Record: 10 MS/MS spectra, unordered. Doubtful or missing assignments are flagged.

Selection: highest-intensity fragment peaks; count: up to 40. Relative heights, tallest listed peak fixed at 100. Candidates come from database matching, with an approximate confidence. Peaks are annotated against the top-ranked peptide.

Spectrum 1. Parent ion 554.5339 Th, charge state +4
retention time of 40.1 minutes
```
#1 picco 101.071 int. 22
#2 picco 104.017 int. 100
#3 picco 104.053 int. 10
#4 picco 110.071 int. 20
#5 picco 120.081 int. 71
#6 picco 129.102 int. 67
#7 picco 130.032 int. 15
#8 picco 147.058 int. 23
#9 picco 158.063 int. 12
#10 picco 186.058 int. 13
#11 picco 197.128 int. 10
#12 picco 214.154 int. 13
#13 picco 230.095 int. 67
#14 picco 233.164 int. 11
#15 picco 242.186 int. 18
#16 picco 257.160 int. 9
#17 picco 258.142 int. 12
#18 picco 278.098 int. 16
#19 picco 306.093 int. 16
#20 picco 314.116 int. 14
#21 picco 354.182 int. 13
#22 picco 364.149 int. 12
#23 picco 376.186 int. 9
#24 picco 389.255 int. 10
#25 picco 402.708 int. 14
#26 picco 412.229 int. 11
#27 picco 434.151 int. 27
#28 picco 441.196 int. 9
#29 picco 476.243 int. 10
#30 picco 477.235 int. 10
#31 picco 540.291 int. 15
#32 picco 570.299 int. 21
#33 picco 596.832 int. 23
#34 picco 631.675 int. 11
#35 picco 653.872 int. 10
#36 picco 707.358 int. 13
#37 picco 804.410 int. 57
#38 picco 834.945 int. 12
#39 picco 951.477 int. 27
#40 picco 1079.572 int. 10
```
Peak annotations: y3+ = 412.23, y5+ = 570.30, y6+ = 707.36, y6++ = 354.18, y7+ = 804.41, y7++ = 402.71, y8+ = 951.48, y8++ = 476.24, y9+ = 1079.57, y9++ = 540.29, y10++ = 596.83, y14++ = 834.95, b2+ = 306.09, b3+ = 434.15, y1-H2O+ = 129.10, y2-H2O+ = 257.16, y2-NH3+ = 258.14, a1+ = 147.06, a2+ = 278.10, int(LK) = 242.19, int(TDF) = 364.15, int(DFI) = 376.19, int(LKF) = 389.26, int(LTDF) = 477.24, Q immonium = 101.07, M immonium = 104.05, H immonium = 110.07, F immonium = 120.08
Possible identities:
* C[+71.0371]MQLTDFILKFPHSAHQK	0.75
* something unlisted	0.25

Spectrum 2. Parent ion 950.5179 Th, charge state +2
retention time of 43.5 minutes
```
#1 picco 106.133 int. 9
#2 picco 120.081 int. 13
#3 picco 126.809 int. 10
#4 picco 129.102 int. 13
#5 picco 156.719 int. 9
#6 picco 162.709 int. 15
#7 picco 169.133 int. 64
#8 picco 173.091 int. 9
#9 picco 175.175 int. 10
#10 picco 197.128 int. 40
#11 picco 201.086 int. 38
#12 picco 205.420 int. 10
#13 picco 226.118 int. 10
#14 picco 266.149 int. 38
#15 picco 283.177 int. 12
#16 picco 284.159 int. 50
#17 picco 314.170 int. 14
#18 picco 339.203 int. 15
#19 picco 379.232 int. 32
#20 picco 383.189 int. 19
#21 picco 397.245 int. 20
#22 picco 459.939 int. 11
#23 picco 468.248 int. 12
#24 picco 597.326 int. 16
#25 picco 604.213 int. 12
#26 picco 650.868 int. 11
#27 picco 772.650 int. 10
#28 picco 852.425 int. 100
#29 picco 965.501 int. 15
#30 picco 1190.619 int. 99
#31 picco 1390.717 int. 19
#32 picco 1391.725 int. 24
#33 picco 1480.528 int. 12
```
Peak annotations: y4+ = 468.25, y7+ = 852.43, y8+ = 965.50, y10+ = 1190.62, y12+ = 1390.72, b2+ = 201.09, b3+ = 314.17, b6+ = 597.33, y1-H2O+ = 129.10, a2+ = 173.09, int(PV-CO) = 169.13, int(PV) = 197.13, int(PQ) = 226.12, int(PVS-H2O) = 266.15, int(PVS) = 284.16, int(LPQ) = 339.20, int(LPVS) = 397.25, F immonium = 120.08, y12+ iso1 = 1391.73
Possible identities:
* EALPVSLPQIPC[+71.0371]LSSFK	0.70
* something unlisted	0.30

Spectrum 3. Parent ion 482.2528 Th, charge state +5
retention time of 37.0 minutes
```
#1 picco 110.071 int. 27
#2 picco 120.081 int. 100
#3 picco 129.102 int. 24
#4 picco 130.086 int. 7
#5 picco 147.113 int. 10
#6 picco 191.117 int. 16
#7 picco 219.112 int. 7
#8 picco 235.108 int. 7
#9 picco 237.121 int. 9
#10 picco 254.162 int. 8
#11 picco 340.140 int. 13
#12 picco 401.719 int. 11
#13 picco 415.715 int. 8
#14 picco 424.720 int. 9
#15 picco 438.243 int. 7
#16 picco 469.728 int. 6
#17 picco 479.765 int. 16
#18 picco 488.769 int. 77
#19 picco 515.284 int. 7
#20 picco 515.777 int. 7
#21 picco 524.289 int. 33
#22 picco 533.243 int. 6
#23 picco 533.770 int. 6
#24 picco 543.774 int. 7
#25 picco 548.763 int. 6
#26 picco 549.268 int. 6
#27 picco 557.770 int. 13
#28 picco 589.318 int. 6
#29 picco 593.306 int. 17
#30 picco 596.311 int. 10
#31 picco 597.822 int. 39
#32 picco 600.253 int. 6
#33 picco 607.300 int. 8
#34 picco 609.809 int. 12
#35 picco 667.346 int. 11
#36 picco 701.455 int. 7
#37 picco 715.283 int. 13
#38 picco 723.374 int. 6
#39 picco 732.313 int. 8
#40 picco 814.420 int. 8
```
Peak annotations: y1+ = 147.11, y3++ = 191.12, y4+ = 438.24, y7+ = 723.37, y9++ = 488.77, y10++ = 524.29, y11++ = 597.82, b2+ = 340.14, b4+ = 600.25, b5+ = 715.28, b9++ = 557.77, b10++ = 607.30, y1-H2O+ = 129.10, y1-NH3+ = 130.09, y9-H2O++ = 479.77, y10-H2O++ = 515.28, y10-NH3++ = 515.78, y11-NH3++ = 589.32, y13-NH3++ = 667.35, b7-H2O++ = 469.73, b9-H2O++ = 548.76, int(FA) = 219.11, int(PR) = 254.16, int(PRPSTG) = 596.31, H immonium = 110.07, F immonium = 120.08, b9-H2O++ iso1 = 549.27
Possible identities:
* HW[+15.9949]M[+15.9949]LDKLTGVFAPRPSTGPHK	0.60
* H[+15.9949]WM[+15.9949]LDKLTGVFAPRPSTGPHK	0.10
* something unlisted	0.30

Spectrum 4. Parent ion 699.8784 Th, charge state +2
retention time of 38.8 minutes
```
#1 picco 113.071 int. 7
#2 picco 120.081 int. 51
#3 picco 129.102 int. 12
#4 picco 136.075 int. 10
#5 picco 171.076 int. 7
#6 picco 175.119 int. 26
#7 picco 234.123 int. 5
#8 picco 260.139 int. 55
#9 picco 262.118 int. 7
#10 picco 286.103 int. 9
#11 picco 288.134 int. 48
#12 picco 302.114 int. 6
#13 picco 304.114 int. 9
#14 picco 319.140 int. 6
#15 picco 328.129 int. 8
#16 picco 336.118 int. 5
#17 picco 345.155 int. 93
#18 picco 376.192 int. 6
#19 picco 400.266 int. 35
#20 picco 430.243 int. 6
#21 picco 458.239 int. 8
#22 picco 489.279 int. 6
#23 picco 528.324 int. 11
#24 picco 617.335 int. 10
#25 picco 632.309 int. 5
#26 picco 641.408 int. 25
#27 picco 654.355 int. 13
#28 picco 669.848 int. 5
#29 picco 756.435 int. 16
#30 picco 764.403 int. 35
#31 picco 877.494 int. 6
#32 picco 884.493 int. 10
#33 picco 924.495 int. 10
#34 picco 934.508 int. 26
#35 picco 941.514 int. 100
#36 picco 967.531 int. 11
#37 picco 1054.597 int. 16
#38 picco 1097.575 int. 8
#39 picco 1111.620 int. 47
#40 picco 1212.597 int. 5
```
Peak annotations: y1+ = 175.12, y3+ = 400.27, y4+ = 528.32, y5+ = 641.41, y6+ = 756.44, y7+ = 884.49, y8+ = 941.51, y9+ = 1054.60, y10+ = 1111.62, b2+ = 288.13, b3+ = 345.16, b4+ = 458.24, y8-NH3+ = 924.50, b3-NH3+ = 328.13, a1+ = 113.07, a2+ = 260.14, a4+ = 430.24, F immonium = 120.08
Possible identities:
* [+26.0157]-NFGIGQDIQPKR	0.85
* something unlisted	0.15
Precursor mass error: +0.5 ppm; Explained intensity: 73%; Bonds covered: 9 of 11; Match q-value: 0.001; Protein's organism: Homo sapiens

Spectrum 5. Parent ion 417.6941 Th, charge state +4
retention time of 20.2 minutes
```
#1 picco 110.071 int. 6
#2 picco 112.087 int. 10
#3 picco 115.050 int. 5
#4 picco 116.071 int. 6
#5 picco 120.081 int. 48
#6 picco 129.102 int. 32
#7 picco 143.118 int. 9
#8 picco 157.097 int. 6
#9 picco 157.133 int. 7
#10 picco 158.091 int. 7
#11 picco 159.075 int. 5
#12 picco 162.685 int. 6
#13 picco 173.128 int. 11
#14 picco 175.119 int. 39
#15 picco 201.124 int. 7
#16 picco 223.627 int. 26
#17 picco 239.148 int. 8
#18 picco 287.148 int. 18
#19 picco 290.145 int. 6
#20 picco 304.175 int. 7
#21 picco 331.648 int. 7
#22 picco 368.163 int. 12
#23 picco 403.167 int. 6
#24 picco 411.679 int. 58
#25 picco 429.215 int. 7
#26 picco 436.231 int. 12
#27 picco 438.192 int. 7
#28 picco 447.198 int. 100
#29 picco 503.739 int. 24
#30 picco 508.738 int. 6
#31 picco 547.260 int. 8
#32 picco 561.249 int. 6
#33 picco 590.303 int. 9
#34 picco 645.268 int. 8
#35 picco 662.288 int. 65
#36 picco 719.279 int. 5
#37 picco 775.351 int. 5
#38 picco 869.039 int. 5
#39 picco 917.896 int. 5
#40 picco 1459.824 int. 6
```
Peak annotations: none made
Possible identities: not identified

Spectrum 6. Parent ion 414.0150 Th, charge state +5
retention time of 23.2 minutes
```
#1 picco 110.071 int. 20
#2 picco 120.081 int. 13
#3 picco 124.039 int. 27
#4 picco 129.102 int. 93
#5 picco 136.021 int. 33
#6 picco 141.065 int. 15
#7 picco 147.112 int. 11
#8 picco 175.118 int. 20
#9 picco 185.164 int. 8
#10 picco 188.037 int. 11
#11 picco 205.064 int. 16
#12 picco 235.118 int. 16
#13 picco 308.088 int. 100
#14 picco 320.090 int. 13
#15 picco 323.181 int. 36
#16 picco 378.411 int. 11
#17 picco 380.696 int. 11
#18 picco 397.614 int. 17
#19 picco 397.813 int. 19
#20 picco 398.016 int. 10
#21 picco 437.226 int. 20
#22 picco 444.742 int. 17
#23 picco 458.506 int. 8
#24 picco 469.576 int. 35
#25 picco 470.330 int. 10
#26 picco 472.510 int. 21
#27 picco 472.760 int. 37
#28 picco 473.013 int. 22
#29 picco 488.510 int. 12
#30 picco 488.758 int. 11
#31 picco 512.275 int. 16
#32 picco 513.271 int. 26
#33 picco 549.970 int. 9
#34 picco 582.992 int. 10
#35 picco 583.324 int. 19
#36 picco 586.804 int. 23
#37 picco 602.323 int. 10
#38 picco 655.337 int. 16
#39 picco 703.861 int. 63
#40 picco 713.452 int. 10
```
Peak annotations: y1+ = 175.12, y4++ = 323.18, y5++ = 380.70, y6++ = 444.74, y7++ = 513.27, y8++ = 586.80, y9++ = 655.34, y9+++ = 437.23, y10++ = 703.86, y10+++ = 469.58, y11+++ = 512.28, y12+++ = 549.97, y13+++ = 582.99, b3+ = 320.09, H immonium = 110.07, F immonium = 120.08, y13+++ iso1 = 583.32
Possible identities:
* N[+0.9840]GM[+15.9949]VLKPHFHKDWQRR	0.90
Precursor mass error: -2.0 ppm; Explained intensity: 41%; Bonds covered: 11 of 15; Protein's organism: Homo sapiens

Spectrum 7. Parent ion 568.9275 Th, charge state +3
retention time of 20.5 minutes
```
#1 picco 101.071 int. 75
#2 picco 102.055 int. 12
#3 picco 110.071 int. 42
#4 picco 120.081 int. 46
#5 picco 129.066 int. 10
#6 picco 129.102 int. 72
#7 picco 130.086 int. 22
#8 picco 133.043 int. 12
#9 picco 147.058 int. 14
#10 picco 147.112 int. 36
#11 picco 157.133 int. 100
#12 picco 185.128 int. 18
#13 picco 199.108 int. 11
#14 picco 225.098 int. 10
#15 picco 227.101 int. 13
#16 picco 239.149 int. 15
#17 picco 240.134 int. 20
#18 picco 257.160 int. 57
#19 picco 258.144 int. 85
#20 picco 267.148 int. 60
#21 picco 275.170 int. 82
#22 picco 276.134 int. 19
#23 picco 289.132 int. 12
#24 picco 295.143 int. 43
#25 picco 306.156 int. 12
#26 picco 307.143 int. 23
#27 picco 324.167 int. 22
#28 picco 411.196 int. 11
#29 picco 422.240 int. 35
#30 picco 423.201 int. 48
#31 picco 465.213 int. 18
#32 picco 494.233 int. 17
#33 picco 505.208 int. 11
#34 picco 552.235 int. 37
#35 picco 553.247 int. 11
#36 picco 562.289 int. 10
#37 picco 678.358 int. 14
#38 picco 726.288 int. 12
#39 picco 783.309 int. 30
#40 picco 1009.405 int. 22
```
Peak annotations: y1+ = 147.11, y2+ = 307.14, y4+ = 465.21, y6+ = 726.29, y7+ = 783.31, y9+ = 1009.41, y9++ = 505.21, b2+ = 185.13, y1-H2O+ = 129.10, y1-NH3+ = 130.09, y2-H2O+ = 289.13, b7-H2O+ = 678.36, a2+ = 157.13, int(SVH-H2O) = 306.16, int(SVH) = 324.17, int(SVHS) = 411.20, E immonium = 102.06, H immonium = 110.07, C(cam) immonium = 133.04
Possible identities:
* AISVHSTPEGC[+71.0371]SSAC[+57.0215]K	0.75
* something unlisted	0.25

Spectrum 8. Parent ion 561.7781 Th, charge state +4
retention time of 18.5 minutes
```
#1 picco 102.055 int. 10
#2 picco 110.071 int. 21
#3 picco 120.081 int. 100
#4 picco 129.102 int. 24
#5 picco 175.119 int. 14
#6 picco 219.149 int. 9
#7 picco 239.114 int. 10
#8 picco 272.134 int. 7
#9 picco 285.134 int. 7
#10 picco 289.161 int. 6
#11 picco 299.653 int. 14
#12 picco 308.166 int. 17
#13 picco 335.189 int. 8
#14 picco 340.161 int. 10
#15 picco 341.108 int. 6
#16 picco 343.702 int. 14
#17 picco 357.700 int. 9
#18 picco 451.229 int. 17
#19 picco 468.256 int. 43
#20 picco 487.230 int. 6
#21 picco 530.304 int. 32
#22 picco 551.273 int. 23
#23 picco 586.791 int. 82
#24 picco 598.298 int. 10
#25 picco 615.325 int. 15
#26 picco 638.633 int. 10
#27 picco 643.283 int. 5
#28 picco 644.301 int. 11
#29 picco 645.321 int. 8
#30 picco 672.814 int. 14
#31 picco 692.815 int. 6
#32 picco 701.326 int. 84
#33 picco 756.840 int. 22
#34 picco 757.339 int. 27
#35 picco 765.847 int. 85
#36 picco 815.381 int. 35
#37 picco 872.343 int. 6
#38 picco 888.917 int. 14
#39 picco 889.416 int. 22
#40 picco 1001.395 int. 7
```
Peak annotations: none made
Possible identities: unidentified

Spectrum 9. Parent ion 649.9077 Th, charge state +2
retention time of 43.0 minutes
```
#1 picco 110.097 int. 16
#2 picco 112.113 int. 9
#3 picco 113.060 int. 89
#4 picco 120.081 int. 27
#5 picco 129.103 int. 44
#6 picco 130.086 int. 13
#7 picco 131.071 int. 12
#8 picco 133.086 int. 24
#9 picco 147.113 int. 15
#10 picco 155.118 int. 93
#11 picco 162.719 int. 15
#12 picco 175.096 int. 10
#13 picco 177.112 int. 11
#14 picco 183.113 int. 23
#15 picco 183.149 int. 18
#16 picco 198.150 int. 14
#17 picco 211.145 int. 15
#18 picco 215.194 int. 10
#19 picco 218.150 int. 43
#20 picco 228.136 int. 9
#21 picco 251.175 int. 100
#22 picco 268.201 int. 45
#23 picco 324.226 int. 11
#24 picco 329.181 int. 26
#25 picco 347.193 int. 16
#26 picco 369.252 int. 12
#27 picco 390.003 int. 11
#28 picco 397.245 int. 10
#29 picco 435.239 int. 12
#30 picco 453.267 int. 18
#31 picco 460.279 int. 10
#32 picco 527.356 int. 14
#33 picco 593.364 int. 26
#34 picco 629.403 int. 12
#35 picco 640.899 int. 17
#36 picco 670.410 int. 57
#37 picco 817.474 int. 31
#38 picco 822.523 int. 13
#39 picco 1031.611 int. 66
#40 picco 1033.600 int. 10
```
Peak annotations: none made
Possible identities: unknown

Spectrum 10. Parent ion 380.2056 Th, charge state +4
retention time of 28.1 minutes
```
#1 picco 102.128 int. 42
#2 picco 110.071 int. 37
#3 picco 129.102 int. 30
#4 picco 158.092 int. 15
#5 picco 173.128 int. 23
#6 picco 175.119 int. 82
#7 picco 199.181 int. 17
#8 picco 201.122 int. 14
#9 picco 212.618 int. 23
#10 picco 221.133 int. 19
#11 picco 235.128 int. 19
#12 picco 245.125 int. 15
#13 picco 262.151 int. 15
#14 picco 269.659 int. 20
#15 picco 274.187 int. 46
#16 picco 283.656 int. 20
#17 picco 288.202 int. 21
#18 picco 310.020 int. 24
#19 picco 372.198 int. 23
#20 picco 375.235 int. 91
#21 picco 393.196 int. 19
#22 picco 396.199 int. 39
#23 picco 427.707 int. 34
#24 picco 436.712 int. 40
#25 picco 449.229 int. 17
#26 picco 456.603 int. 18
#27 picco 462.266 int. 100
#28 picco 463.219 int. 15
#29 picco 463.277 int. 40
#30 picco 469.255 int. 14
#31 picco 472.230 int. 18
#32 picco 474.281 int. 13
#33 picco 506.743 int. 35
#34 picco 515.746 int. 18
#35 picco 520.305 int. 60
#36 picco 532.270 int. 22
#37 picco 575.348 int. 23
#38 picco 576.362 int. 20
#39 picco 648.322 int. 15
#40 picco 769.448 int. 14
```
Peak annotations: y1+ = 175.12, y2+ = 274.19, y3+ = 375.24, y5+ = 575.35, b4+ = 474.28, b5+ = 648.32, b6++ = 393.20, b7++ = 436.71, b8++ = 472.23, b9++ = 515.75, y1-NH3+ = 158.09, b7-H2O++ = 427.71, b8-H2O++ = 463.22, b9-H2O++ = 506.74, int(SL-CO) = 173.13, int(SL) = 201.12, H immonium = 110.07
Possible identities:
* VRFAC[+71.0371]HSASLTVR	0.70
* something unlisted	0.30

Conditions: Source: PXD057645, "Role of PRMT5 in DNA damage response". The origin of the sample is Homo sapiens. The study examines PRMT5, a symmetric arginine dimethyltransferase, and its interacting nuclear and mitochondrial proteins in human cells, and evaluates arginine methylation of these partners. Sample details: treatment: untreated. Enzyme: trypsin. Which instrument and fragmentation? Orbitrap Exploris 240 and HCD.